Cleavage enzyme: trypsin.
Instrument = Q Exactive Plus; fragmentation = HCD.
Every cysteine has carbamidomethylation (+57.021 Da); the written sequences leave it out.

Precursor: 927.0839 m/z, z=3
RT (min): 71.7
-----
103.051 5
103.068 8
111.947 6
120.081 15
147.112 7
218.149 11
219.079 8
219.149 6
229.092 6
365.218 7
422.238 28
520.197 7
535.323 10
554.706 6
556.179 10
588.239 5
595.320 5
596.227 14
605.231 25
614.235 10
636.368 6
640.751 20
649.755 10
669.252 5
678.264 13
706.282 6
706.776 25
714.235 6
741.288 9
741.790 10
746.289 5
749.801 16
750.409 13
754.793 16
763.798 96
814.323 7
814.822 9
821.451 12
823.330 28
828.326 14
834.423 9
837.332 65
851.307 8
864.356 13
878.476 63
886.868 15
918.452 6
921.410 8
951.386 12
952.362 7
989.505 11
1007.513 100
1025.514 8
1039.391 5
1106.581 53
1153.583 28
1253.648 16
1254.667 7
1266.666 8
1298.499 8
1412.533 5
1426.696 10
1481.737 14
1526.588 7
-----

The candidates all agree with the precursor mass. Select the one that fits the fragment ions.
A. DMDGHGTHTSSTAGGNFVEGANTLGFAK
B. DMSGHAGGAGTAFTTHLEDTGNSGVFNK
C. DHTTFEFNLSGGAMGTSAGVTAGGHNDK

It is A, DMDGHGTHTSSTAGGNFVEGANTLGFAK.

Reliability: 99%
Annotated peaks:
| m/z | ion |
|---|---|
| 147.112 | y1 |
| 218.149 | y2 |
| 365.218 | y3 |
| 422.238 | y4 |
| 535.323 | y5 |
| 636.368 | y6 |
| 750.409 | y7 |
| 821.451 | y8 |
| 878.476 | y9 |
| 1007.513 | y10 |
| 1106.581 | y11 |
| 1253.648 | y12 |
| 1481.737 | y15 |
| 556.179 | b5 |
| 851.307 | b8 |
| 952.362 | b9 |
| 1039.391 | b10 |
| 520.197 | b10++ |
| 614.235 | b12++ |
| 1298.499 | b13 |
| 649.755 | b13++ |
| 678.264 | b14++ |
| 1412.533 | b15 |
| 706.776 | b15++ |
| 1526.588 | b16 |
| 763.798 | b16++ |
| 837.332 | b17++ |
| 886.868 | b18++ |
| 951.386 | b19++ |
| 989.505 | y10-H2O |
| 554.706 | b11-H2O++ |
| 605.231 | b12-H2O++ |
| 640.751 | b13-H2O++ |
| 754.793 | b16-H2O++ |
| 828.326 | b17-H2O++ |
| 219.079 | a2 |
| 921.410 | p-NH3+++ |
| 229.092 | internal GGN |
| 120.081 | immonium F |
Apparently also in the isolation window: GELQCIGATTLDEYRK (2+), giving b5 588.239, y4 595.320, y10 1153.583, y11 1266.666, y12 1426.696